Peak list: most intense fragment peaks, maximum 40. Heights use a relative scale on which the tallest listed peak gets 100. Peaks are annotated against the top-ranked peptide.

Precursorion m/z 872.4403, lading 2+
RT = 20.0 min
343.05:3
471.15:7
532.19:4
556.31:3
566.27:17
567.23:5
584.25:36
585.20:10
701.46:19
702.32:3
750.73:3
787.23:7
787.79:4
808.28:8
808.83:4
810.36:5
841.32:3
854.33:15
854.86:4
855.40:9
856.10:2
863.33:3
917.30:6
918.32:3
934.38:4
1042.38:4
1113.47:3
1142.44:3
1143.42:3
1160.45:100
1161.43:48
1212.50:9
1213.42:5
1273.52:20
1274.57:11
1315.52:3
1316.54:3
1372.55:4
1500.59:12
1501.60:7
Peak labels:
  343.05 b4
  471.15 b5
  532.19 y5
  556.31 a6
  566.27 b6-H2O
  584.25 b6
  585.20 b6 M+1
  701.46 y13++
  702.32 y7
  787.23 y15++
  810.36 b8
  863.33 parent-H2O++
  917.30 y9-NH3
  918.32 y9-NH3 M+1
  934.38 y9
  1042.38 b10
  1113.47 b11
  1142.44 y11-H2O
  1160.45 y11
  1161.43 y11 M+1
  1212.50 b12
  1213.42 b12 M+1
  1273.52 y12
  1274.57 y12 M+1
  1315.52 b13
  1316.54 b13 M+1
  1372.55 b14
  1500.59 b15
  1501.60 b15 M+1
First choice: AVGDKLPECEAVCGKPK, probability 99%
Calculated monoisotopic mass: 1742.8695 Da | Mass error: -2.0 ppm | Cleavages seen: 11 of 16 | Precursor neutral mass: 1742.866 Da

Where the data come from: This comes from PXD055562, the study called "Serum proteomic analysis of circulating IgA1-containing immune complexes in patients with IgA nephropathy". This sample is of Homo sapiens origin. Sample conditions: material: blood serum; extract: monomeric IgA1 fraction. The protein sample was treated with trypsin for digestion. Tandem mass spectra were obtained on LTQ Orbitrap Velos. Fragment tolerance: 0.5 m/z.